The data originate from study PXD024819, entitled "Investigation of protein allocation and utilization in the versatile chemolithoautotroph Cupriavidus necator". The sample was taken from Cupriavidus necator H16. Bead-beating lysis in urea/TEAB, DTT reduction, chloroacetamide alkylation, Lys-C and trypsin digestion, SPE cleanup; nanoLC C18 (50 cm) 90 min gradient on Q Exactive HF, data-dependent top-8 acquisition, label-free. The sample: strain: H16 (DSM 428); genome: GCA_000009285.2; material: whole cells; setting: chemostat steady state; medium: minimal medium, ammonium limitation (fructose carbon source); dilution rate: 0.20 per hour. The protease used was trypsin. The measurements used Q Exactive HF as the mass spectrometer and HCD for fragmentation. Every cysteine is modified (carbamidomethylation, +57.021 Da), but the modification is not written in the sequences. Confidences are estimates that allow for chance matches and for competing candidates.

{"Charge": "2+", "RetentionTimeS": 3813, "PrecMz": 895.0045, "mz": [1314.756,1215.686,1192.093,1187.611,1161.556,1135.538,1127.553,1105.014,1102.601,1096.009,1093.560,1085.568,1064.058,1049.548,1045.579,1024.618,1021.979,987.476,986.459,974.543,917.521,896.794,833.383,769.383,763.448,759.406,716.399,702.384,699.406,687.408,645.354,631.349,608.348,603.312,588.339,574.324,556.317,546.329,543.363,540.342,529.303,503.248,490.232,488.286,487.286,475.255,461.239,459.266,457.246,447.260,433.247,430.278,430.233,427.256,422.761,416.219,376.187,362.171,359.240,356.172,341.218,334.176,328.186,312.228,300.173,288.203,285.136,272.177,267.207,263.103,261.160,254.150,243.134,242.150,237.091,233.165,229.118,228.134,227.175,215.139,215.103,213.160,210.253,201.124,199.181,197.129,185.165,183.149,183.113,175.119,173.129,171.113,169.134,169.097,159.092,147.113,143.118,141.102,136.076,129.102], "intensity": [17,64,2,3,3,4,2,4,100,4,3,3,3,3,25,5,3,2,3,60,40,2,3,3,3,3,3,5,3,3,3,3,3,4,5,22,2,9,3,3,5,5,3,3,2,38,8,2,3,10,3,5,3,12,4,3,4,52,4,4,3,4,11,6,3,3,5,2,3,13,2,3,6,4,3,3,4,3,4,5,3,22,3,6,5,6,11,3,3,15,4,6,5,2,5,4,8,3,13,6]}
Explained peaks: 136.076 = imm Y, 143.118 = internal-IG-CO, 171.113 = internal-IG, 175.119 = y(1), 185.165 = internal-VL-CO, 213.160 = internal-VL, 215.103 = internal-DV, 242.150 = internal-IGA, 263.103 = b(2), 288.203 = y(2), 312.228 = internal-VLV, 328.186 = internal-DVL, 334.176 = a(3), 341.218 = internal-VIGA, 359.240 = y(3), 362.171 = b(3), 427.256 = internal-DVLV, 430.278 = y(4), 447.260 = a(4), 457.246 = b(4)-H2O, 459.266 = y(9)++, 475.255 = b(4), 543.363 = y(5), 546.329 = a(5), 556.317 = b(5)-H2O, 574.324 = b(5), 608.348 = y(13)++, 687.408 = b(6), 763.448 = y(7), 917.521 = y(9), 974.543 = y(10), 1045.579 = y(11), 1085.568 = y(12)-NH3, 1102.601 = y(12), 1215.686 = y(13), 1314.756 = y(14)
Peptide candidates:
1. FDVLVIGAGPGGYIAAIR, 0.99
Modified residues: none; Calculated monoisotopic mass: 1787.9934 Da; Intensity explained: 72%; Bonds covered: 14 of 17; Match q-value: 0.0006; Protein: Dihydrolipoyl dehydrogenase (odhL, P52992); Protein positions: 5-22; Taxon: Cupriavidus necator; Observed mass: 1787.994 Da; Specificity: one end was not made by the enzyme